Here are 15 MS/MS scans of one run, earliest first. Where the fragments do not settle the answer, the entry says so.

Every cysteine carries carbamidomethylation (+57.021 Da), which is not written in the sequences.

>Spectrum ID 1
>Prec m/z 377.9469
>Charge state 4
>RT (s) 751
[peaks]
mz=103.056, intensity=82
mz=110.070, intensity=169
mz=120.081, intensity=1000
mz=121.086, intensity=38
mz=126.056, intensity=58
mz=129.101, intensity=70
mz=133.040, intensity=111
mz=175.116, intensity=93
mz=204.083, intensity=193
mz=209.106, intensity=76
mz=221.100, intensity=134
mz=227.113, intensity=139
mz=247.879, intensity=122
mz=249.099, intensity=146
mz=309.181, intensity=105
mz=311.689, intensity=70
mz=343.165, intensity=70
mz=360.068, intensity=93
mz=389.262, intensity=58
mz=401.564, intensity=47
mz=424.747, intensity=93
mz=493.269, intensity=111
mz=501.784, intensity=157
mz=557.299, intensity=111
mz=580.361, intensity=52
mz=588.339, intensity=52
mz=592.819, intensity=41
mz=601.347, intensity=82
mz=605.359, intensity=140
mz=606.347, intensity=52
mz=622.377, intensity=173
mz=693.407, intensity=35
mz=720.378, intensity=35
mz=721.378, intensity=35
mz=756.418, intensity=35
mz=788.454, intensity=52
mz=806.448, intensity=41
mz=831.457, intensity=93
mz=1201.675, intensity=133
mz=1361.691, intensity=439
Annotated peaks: immonium H 110.070, immonium F 120.081, immonium F 13C 121.086, y1 175.116, y5++ 311.689, y7-NH3++ 424.747, y8-NH3++ 493.269, y8++ 501.784, y9-NH3++ 557.299, y10-NH3++ 592.819, y10++ 601.347, y5-NH3 605.359, y5 622.377, y10 1201.675, y11 1361.691
Possible peptides:
- FCAQHSRPPRPR (confidence 90%)
Chemical formula: C64H101N25O16S; Taxon: Oryctolagus cuniculus; Measured neutral mass: 1507.758 Da

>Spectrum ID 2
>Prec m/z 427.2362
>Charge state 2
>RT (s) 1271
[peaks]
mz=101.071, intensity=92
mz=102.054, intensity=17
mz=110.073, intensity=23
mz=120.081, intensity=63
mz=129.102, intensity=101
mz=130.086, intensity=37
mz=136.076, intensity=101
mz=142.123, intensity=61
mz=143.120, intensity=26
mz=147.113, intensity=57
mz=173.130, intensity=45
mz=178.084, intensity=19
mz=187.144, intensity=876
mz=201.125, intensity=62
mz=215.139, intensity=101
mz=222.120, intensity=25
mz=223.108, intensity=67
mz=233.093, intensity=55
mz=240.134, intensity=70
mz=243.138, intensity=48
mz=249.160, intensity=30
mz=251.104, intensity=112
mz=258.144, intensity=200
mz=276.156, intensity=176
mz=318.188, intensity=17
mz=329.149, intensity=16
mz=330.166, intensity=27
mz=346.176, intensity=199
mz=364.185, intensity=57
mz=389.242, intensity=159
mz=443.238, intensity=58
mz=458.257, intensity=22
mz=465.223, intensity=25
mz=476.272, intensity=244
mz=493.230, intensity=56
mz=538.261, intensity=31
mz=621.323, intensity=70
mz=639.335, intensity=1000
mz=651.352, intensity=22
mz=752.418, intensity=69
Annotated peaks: immonium E 102.054, y1-H2O 129.102, y1-NH3 130.086, immonium Y 136.076, y1 147.113, internal SL-CO 173.130, a2 187.144, internal SL 201.125, b2 215.139, internal YS-CO 223.108, internal YS-H2O 233.093, internal YS 251.104, y2-H2O 258.144, y2 276.156, internal SLE 330.166, internal IYS-H2O 346.176, internal IYS 364.185, y3 389.242, y4-H2O 458.257, y4 476.272, internal YSLE 493.230, y5-H2O 621.323, y5 639.335, y6 752.418
Possible peptides:
- TIYSLEK (confidence 99%)
Chemical formula: C39H64N8O13; Measured neutral mass: 852.458 Da

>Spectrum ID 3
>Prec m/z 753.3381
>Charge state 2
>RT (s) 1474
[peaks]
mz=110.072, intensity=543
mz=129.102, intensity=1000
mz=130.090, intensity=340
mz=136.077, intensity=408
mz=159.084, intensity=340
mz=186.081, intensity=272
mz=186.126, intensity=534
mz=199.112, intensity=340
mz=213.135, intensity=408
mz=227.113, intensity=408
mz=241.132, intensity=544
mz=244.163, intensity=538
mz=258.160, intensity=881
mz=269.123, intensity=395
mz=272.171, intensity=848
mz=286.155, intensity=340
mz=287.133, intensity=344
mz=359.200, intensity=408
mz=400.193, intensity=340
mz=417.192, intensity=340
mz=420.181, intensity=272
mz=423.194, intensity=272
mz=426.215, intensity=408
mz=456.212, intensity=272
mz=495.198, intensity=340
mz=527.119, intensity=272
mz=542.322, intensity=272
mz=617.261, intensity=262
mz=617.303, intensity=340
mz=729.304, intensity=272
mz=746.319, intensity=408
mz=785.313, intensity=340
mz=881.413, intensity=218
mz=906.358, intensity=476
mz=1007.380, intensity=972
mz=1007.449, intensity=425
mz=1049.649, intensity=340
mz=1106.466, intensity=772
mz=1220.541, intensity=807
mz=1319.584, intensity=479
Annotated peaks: a2 258.160, y2 272.171, b2 286.155, y3 359.200, b3 400.193, y8-H2O++ 495.198, y6-NH3 729.304, y6 746.319, y7 906.358, y9 1106.466, y10 1220.541, y11 1319.584
Possible peptides:
- WVNVTCEEESPR (confidence 99%)
Chemical formula: C63H96N18O23S; Taxon: Oryctolagus cuniculus; Measured neutral mass: 1504.662 Da

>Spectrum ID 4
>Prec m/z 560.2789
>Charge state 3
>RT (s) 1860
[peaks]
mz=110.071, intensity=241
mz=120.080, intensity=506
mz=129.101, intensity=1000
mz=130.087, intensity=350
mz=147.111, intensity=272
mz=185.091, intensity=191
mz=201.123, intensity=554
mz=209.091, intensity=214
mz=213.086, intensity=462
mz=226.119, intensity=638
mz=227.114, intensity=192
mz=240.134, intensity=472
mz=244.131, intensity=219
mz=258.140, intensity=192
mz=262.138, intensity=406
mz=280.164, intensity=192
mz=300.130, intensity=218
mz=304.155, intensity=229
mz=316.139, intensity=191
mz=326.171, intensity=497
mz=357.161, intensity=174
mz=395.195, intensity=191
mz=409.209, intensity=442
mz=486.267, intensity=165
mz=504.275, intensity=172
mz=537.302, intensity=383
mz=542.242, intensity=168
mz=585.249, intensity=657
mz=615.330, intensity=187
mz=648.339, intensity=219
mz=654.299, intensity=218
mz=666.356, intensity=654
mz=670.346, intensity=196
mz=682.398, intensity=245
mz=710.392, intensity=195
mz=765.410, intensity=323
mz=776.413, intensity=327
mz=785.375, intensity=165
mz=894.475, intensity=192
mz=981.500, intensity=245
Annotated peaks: immonium F 120.080, y1-H2O 129.101, y1-NH3 130.087, y1 147.111, y2-H2O 244.131, y2 262.138, internal PDL 326.171, y3 409.209, y4 537.302, internal PDLSE 542.242, b5 585.249, y5-H2O 648.339, y5 666.356, y6 765.410, b7 785.375, y8 981.500
Possible peptides:
- [+42.0106]-SDKPDLSEVEKFDK (confidence 99%)
Chemical formula: C73H115N17O28; Taxon: Oryctolagus cuniculus; Measured neutral mass: 1677.815 Da

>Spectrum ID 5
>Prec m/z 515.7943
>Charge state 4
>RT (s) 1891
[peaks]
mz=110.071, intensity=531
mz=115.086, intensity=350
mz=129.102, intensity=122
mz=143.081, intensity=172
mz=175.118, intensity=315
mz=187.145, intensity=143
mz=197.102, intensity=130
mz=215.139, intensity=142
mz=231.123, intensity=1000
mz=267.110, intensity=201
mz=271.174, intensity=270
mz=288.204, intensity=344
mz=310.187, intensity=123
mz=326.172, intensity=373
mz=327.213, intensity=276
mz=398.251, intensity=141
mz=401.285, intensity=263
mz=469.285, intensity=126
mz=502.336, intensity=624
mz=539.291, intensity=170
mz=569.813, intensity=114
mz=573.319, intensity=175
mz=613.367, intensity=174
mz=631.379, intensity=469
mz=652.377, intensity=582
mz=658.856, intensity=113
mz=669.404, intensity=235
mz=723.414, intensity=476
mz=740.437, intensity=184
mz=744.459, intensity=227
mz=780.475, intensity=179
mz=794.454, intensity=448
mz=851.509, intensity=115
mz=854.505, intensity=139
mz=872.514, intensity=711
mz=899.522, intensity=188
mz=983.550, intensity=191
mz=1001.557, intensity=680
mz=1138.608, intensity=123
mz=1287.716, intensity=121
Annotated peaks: immonium H 110.071, internal AA-CO 115.086, internal AA 143.081, y1 175.118, internal TL-CO 187.145, internal TL 215.139, internal HE 267.110, y2-NH3 271.174, y2 288.204, internal PLD 326.172, y3 401.285, b5 469.285, y4 502.336, y10++ 569.813, y5-H2O 613.367, y5 631.379, b13++ 658.856, y6 744.459, b8 794.454, y8-H2O 854.505, y8 872.514, y9-H2O 983.550, y9 1001.557, y10 1138.608
Possible peptides:
- RAALGPLDKHEGALETLLR (confidence 99%)
Chemical formula: C90H154N28O27; Taxon: Oryctolagus cuniculus; Measured neutral mass: 2059.148 Da

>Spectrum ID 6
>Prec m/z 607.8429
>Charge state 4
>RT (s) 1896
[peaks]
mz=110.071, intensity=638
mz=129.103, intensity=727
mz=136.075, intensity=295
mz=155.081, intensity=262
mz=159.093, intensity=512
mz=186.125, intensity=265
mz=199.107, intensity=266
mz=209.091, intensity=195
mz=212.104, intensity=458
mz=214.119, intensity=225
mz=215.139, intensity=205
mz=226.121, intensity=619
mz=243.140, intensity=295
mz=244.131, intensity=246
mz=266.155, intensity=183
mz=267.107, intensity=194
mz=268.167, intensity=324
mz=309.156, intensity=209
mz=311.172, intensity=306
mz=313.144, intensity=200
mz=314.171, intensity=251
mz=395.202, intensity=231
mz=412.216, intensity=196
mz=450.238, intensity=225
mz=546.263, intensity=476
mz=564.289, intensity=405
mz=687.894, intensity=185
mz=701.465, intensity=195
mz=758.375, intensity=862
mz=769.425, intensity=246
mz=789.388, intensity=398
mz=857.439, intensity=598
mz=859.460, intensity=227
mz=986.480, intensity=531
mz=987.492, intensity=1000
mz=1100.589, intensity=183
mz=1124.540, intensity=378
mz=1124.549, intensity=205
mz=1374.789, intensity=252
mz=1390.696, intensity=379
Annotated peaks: y1-H2O 129.103, immonium Y 136.075, b2 199.107, b3 313.144, b4 412.216, y12++ 687.894, y6 701.465, y12 1374.789
Possible peptides:
- TPNVVEATNKPGLYDKLEALKK (confidence 60%)
Measured neutral mass: 2427.342 Da

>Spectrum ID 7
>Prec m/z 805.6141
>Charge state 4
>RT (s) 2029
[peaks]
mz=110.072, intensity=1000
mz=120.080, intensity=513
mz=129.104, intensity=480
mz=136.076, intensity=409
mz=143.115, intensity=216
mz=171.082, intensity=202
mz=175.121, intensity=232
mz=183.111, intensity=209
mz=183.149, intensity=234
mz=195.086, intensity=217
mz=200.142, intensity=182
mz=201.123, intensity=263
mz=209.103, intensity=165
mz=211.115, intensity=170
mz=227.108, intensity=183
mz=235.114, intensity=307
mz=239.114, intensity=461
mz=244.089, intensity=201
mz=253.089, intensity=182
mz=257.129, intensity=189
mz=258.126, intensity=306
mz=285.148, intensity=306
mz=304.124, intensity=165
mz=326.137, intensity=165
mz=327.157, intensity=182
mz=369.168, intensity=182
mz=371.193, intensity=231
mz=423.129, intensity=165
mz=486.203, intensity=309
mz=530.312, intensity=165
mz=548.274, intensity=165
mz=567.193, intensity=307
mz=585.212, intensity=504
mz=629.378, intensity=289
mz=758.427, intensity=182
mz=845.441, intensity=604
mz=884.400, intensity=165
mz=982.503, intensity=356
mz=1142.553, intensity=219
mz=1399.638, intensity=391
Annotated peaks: immonium H 110.072, immonium F 120.080, y1 175.121, internal SL 201.123, a2 211.115, b2 239.114, y6-NH3++ 371.193, internal PLCD 486.203, y4 530.312, y5 629.378, y6 758.427, y7 845.441, y8 982.503, y9 1142.553, y11 1399.638
Possible peptides:
- HTSTCPLCDFCSLKLEQCHSEVNLQR (confidence 90%)
Chemical formula: C132H211N41O45S4; Taxon: Oryctolagus cuniculus; Measured neutral mass: 3218.427 Da

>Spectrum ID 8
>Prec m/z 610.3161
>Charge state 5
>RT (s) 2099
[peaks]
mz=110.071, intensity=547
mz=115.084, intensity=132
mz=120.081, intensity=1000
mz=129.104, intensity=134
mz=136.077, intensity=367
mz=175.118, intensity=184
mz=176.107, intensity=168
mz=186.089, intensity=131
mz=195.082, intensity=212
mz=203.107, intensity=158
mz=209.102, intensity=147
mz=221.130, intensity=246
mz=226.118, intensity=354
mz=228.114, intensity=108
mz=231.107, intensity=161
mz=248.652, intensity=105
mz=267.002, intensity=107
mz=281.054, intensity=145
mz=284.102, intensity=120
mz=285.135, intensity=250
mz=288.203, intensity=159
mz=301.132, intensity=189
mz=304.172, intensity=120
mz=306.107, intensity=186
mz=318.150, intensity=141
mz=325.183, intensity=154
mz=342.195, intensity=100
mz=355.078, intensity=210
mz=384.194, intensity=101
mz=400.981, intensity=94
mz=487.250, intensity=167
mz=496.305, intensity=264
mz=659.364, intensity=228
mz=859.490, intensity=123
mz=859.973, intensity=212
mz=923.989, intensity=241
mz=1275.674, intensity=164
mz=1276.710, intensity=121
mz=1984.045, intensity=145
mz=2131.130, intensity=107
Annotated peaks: immonium H 110.071, immonium F 120.081, immonium Y 136.077, y1 175.118, internal HA 209.102, a2 221.130, internal PQ 226.118, y4++ 248.652, internal FH 285.135, y2 288.203, internal YH 301.132, y4 496.305, y5 659.364, y7 859.490, y15++ 859.973, y16++ 923.989, y11 1275.674, y17 1984.045, y18 2131.130
Possible peptides:
- FTETNPQVFHQSSLRPYGVTVYHALR (confidence 90%)
Chemical formula: C139H207N39O39; Taxon: Oryctolagus cuniculus; Measured neutral mass: 3046.544 Da

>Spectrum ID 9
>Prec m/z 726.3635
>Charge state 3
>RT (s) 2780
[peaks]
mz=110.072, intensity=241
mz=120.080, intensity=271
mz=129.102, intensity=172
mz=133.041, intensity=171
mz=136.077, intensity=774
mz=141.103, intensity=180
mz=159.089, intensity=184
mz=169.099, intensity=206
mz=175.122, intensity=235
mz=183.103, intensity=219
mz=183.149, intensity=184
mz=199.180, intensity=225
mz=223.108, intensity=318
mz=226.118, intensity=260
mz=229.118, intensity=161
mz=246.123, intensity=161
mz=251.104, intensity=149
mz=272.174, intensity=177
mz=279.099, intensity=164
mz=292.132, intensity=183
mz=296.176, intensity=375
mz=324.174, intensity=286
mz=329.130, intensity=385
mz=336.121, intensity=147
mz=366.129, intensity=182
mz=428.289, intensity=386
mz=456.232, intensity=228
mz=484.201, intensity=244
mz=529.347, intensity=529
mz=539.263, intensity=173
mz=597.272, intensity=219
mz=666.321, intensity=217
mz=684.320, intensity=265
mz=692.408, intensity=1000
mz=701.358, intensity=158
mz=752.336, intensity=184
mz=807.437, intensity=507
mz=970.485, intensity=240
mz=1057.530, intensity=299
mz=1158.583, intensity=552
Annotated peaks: immonium Y 136.077, internal PA-CO 141.103, internal PA 169.099, y1 175.122, a2 199.180, internal SY-CO 223.108, internal LD 229.118, internal SY 251.104, internal YD 279.099, internal YGA 292.132, internal CPA 329.130, internal DYG 336.121, internal DSY 366.129, y5 529.347, y6 692.408, b6 752.336, y7 807.437, y8 970.485, y9 1057.530, y10 1158.583
Possible peptides:
- ILDSYCPAVTSYDYGALLR (confidence 90%)
Chemical formula: C98H149N23O31S; Taxon: Oryctolagus cuniculus; Measured neutral mass: 2176.069 Da

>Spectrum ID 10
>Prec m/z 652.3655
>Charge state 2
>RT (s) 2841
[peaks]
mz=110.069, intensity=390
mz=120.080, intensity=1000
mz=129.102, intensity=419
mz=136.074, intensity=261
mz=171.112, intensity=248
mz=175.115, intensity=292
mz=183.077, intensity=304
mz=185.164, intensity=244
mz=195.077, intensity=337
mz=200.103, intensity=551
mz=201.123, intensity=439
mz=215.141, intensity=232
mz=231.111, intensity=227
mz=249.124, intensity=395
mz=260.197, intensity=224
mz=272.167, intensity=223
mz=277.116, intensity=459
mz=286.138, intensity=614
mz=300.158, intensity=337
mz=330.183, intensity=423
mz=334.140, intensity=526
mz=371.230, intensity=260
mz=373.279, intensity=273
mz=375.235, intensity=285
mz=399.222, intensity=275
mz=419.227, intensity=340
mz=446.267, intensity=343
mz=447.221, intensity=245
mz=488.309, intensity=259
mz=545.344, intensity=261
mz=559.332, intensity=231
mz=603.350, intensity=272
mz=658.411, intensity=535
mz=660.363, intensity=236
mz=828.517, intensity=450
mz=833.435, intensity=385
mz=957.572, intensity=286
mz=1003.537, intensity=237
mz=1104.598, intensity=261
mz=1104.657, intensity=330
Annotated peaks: immonium F 120.080, y1-H2O 129.102, b2-NH3 183.077, b2 200.103, y2 260.197, internal VAD 286.138, internal FEG 334.140, y3 373.279, internal EGIV 399.222, internal FEGI 447.221, y4 488.309, y6 658.411, y8 828.517, y9 957.572
Possible peptides:
- AQFEGIVADLIK (confidence 99%)
Chemical formula: C60H98N14O18; Taxon: Oryctolagus cuniculus; Measured neutral mass: 1302.716 Da

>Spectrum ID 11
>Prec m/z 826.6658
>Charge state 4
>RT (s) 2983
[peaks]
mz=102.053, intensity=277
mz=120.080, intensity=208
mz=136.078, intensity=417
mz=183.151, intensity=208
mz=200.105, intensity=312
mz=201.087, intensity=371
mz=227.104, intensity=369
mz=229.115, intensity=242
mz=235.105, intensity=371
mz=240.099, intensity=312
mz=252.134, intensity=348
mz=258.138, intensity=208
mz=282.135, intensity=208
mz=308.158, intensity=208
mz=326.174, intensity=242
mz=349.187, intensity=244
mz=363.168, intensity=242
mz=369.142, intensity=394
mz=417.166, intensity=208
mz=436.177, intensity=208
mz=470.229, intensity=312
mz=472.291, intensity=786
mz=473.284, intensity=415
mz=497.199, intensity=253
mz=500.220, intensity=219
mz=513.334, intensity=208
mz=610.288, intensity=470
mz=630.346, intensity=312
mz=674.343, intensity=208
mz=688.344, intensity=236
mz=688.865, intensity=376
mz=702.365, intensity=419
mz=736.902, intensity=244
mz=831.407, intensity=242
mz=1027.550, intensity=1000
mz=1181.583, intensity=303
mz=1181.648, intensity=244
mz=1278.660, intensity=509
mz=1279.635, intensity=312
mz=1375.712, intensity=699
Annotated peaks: a1 102.053, immonium Y 136.078, internal AE 201.087, internal VE 229.115, internal YA 235.105, b2-H2O 240.099, internal PPG 252.134, internal PPPG 349.187, b3-H2O 369.142, y4 472.291, b4-H2O 497.199, b5-H2O 610.288, y6 702.365, y14++ 736.902, y7 831.407, y9 1027.550, y12 1278.660, y13 1375.712
Possible peptides:
- EQEQIAQYAEALVETQPPPGPPVETEPSLR (confidence 60%)
Measured neutral mass: 3302.634 Da

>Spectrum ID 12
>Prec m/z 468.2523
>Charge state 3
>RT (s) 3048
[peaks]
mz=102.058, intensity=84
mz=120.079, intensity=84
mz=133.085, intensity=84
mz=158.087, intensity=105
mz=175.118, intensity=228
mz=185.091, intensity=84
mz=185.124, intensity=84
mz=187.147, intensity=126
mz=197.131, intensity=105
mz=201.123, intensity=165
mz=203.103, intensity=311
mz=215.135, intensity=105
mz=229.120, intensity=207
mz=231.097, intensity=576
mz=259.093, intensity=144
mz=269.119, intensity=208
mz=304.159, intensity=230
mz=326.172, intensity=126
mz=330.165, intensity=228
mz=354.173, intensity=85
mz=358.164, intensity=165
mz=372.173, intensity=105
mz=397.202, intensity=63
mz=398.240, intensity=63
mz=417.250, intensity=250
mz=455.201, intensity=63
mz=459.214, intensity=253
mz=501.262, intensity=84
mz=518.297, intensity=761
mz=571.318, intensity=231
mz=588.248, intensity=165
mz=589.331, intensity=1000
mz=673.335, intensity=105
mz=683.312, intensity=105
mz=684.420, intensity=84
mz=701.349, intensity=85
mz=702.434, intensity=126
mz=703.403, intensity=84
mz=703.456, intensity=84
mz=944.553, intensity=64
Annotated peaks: y1 175.118, internal EV-CO 201.123, a2 203.103, internal EV 229.120, b2 231.097, internal EE 259.093, y2 304.159, b3 330.165, y3 417.250, b4 459.214, y4-NH3 501.262, y4 518.297, y5-H2O 571.318, b5 588.248, y5 589.331, b6-H2O 683.312, b6 701.349, y8 944.553
Possible peptides:
- TEVEELLATLER (confidence 99%)
Chemical formula: C60H103N15O23; Taxon: Oryctolagus cuniculus; Measured neutral mass: 1401.735 Da

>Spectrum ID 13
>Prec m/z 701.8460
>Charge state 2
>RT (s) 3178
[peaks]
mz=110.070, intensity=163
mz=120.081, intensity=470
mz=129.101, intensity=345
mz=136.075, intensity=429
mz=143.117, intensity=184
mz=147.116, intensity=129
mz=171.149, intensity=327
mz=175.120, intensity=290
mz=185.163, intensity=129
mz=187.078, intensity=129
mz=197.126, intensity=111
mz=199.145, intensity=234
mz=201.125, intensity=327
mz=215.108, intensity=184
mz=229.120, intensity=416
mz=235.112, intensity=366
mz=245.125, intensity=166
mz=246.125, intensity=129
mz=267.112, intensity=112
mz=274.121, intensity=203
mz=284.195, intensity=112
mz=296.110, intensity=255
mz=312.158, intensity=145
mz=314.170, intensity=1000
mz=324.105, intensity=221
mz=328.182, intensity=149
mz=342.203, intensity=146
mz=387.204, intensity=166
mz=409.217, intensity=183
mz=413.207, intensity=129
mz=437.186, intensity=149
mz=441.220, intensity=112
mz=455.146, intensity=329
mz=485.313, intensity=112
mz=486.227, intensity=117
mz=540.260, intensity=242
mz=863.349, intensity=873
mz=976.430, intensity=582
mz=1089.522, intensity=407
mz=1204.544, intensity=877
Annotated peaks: immonium F 120.081, immonium Y 136.075, a2 171.149, y1 175.120, b2 199.145, y2-NH3 245.125, internal LC-CO 246.125, internal LC 274.121, b3 314.170, internal DLL 342.203, internal LLC 387.204, y3 409.217, internal LCY 437.186, y4 540.260, y6 863.349, y7 976.430, y8 1089.522, y9 1204.544
Possible peptides:
- VVDLLCYMFSR (confidence 99%)
Chemical formula: C63H99N15O17S2; Taxon: Oryctolagus cuniculus; Measured neutral mass: 1401.677 Da

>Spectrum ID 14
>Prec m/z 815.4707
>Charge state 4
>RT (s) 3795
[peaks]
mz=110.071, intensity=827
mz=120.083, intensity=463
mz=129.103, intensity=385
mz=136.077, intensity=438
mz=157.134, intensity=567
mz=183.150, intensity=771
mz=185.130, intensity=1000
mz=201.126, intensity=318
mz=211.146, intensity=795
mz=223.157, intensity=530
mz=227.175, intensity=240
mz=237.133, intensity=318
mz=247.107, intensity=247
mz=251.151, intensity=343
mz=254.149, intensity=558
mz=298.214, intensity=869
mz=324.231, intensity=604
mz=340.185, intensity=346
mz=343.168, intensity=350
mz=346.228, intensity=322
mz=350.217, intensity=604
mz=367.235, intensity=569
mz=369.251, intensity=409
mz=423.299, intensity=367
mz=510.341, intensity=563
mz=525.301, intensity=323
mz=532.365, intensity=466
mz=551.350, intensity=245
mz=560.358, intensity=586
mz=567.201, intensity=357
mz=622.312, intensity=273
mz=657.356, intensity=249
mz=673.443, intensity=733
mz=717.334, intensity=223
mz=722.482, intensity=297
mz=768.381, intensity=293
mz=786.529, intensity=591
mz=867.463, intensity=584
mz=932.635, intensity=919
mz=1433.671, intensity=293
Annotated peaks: immonium H 110.071, y1-H2O 129.103, immonium Y 136.077, a2 157.134, b2 185.130, b3 298.214, internal IPL 324.231, internal PLE 340.185, b4 369.251, internal VIPI 423.299, y4 510.341, internal PILVH 560.358, internal PILVHL 673.443, y8 932.635
Possible peptides:
- ALIAISIPLEGKDQVCQYDVIPILVHLLK (confidence 60%)
Measured neutral mass: 3257.854 Da

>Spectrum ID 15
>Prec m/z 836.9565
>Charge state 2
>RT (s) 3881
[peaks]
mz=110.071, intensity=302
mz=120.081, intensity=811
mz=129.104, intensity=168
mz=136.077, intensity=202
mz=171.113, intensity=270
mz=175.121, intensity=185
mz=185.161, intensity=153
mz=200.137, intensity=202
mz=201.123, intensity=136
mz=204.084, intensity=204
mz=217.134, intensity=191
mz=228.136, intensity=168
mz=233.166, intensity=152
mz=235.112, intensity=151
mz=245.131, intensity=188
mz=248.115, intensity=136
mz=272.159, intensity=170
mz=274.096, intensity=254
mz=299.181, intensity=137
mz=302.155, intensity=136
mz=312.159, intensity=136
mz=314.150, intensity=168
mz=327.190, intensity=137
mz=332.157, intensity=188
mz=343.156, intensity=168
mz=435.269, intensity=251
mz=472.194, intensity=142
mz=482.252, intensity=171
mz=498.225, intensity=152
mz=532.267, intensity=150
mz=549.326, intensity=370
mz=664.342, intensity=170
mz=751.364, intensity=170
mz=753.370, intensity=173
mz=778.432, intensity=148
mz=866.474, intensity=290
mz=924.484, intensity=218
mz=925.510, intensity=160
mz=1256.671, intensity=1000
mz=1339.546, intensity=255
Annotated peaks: immonium F 120.081, immonium Y 136.077, b2 171.113, y1 175.121, y3 435.269, y13-H2O++ 778.432, y7 925.510, y10 1256.671
Possible peptides:
- VAFVPFSYLVDLFR (confidence 90%)
Chemical formula: C84H121N17O19; Measured neutral mass: 1671.898 Da

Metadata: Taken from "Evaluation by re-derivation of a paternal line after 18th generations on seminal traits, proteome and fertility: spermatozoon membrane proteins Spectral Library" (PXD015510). Sample: Oryctolagus cuniculus cuniculus. Recorded for this sample: strain: paternal line R; material: spermatozoa. The enzyme used for digestion was trypsin. MS/MS acquired on TripleTOF 5600.